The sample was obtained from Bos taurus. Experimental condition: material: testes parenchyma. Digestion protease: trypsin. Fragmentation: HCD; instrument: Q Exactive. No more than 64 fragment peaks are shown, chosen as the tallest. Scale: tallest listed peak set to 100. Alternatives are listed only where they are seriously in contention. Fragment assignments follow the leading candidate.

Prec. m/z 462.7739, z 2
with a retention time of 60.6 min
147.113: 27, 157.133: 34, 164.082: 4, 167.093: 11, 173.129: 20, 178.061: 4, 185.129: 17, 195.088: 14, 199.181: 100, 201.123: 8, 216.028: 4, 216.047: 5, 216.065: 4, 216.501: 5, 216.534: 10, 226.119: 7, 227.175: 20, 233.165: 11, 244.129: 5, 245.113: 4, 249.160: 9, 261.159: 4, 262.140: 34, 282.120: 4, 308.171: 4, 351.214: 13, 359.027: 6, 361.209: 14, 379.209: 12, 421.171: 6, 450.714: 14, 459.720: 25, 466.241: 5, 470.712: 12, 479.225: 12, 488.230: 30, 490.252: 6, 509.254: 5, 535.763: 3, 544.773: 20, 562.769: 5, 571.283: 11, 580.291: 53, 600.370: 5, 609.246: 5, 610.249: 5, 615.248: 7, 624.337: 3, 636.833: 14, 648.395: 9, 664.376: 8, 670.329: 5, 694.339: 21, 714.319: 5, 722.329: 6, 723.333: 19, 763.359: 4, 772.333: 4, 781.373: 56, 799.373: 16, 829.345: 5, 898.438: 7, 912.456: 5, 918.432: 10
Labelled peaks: y1 = 147.11, y6 = 648.40, a2 = 249.16
Ranking:
* YLTLSSIK 90%
Elemental formula: C43H73N9O13
Precursor mass error: +0.5 ppm
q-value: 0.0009
Protein match: ARF like GTPase 5B (ARL5B, A0ABI0P4S3)
Protein positions: 171-178
Taxon: Bos taurus
Measured neutral mass: 923.533 Da